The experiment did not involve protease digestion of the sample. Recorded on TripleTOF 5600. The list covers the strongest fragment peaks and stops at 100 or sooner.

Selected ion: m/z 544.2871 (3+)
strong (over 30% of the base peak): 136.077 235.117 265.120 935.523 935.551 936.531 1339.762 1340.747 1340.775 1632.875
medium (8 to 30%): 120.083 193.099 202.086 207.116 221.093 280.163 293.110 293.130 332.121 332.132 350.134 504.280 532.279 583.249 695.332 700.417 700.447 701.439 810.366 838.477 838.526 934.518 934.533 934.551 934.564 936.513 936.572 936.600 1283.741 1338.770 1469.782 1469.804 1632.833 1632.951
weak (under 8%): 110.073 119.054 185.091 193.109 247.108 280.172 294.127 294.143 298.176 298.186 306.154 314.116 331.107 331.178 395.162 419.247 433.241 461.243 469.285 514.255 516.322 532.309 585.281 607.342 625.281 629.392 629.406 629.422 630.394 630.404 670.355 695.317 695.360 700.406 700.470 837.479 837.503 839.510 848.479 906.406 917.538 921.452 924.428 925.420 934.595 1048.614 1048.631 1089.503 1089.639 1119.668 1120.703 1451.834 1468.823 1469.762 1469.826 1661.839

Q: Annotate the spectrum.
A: {"110.073": "H immonium", "136.077": "Y immonium", "265.120": "a2", "293.110": "b2", "332.121": "b3-H2O", "350.134": "b3", "419.247": "y7^2+", "516.322": "y4", "629.392": "y5", "700.447": "y6", "837.503": "y7", "917.538": "y8-NH3", "934.551": "y8", "1338.770": "y12"}

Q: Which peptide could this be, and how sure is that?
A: YEGYALPHAILRLD
Assignment confidence: 99%